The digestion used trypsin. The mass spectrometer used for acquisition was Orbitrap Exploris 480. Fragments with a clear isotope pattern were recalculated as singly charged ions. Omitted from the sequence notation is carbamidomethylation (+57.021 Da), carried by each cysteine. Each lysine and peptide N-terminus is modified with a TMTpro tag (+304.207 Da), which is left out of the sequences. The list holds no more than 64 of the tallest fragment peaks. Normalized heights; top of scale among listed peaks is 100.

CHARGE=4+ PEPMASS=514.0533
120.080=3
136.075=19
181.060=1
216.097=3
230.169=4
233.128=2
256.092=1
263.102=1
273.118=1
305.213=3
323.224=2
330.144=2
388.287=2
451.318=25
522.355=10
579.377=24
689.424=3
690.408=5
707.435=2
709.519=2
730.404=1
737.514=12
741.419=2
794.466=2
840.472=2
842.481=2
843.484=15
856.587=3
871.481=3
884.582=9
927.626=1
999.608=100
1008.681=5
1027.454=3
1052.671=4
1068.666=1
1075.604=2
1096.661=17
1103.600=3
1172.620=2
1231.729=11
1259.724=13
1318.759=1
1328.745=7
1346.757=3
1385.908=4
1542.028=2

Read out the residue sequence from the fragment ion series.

With a charge of 4+, the precursor at m/z 514.0533 amounts to 2052.184 Da as a neutral molecule.

With water plus a proton (19.018) as the starting point, the y ladder from the C-terminus reads:
y1 451.318: +432.300 = K(+304.21)
y2 522.355: +71.037 = A
y3 579.377: +57.022 = G
y4 707.435: +128.058 = Q
y5 794.466: +87.031 = S
Remainder from the last y ion to MH+: 1258.73 = a gap of unknown composition

b ions in order from the N-terminus, measured from a proton (1.007):
b1 737.514: +736.507 = K(+304.21) with the terminal +304.21
b2 884.582: +147.068 = F
b3 999.608: +115.026 = D
b4 1096.661: +97.053 = P
b5 1259.724: +163.063 = Y
b6 1346.757: +87.033 = S

Calculated mass 2052.183 Da; matched peptide KFDPYSQGAK.

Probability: 99%
Interpreted peaks: 999.608 b3+, 451.318 y1+, 579.377 y3+, 136.075 imm. Y, 1096.661 b4+, 1259.724 b5+, 737.514 b1+, 1231.729 a5+, 522.355 y2+, 884.582 b2+, 1328.745 b6-H2O+, 690.408 y4-NH3+, 305.213 cleaved tag, 689.424 y4-H2O+, 120.080 imm. F, 1346.757 b6+, 856.587 a2+, 216.097 int(SQ), 709.519 a1+, 794.466 y5+, 707.435 y4+, 1318.759 a6+, 263.102 int(FD), 273.118 int(SQG), 1068.666 a4+